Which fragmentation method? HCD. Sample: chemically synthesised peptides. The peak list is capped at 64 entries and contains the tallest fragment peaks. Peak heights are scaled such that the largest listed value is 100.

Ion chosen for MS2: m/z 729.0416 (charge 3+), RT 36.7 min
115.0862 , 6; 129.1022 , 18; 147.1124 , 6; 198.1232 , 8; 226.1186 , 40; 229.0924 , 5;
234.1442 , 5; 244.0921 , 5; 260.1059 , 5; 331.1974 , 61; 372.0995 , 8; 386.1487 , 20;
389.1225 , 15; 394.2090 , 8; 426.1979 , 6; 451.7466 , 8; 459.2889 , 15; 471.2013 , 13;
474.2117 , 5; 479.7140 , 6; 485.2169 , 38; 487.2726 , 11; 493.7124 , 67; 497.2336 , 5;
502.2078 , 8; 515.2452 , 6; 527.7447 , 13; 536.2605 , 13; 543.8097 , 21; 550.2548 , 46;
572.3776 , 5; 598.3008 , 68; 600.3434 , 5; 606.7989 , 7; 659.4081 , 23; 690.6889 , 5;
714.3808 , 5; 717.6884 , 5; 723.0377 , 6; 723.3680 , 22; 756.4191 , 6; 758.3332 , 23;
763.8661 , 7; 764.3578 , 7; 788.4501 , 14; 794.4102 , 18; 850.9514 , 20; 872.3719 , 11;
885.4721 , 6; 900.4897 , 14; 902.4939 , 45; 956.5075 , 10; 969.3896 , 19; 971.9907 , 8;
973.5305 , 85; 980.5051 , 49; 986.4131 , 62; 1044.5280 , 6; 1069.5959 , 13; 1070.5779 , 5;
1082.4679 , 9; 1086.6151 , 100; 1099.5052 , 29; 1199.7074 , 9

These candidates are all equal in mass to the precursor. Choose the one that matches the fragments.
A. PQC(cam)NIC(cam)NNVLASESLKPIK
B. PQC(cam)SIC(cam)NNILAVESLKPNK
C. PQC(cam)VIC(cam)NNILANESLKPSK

PQC(cam)VIC(cam)NNILANESLKPSK, listed as C. Matched b and y ions: 6 for A, 6 for B and 27 for C.

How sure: 0.99
Fragment matches:
* 147.1124 = y1
* 234.1442 = y2
* 331.1974 = y3
* 459.2889 = y4
* 572.3776 = y5
* 659.4081 = y6
* 788.4501 = y7
* 902.4939 = y8
* 451.7466 = y8^2
* 973.5305 = y9
* 487.2726 = y9^2
* 1086.6151 = y10
* 543.8097 = y10^2
* 1199.7074 = y11
* 794.4102 = y14^2
* 850.9514 = y15^2
* 900.4897 = y16^2
* 980.5051 = y17^2
* 1044.5280 = y18^2
* 226.1186 = b2
* 386.1487 = b3
* 485.2169 = b4
* 598.3008 = b5
* 758.3332 = b6
* 872.3719 = b7
* 986.4131 = b8
* 1099.5052 = b9
* 129.1022 = y1-H2O
* 885.4721 = y8-NH3
* 956.5075 = y9-NH3
* 1069.5959 = y10-NH3
* 971.9907 = y17-NH3^2
* 969.3896 = b8-NH3
* 1082.4679 = b9-NH3
* 198.1232 = a2
* 723.0377 = prec-H2O^3
* 723.3680 = prec-NH3^3
* 229.0924 = int NN
* 244.0921 = int NE
* 260.1059 = int C(cam)V
* 389.1225 = int C(cam)NN
* 502.2078 = int IC(cam)NN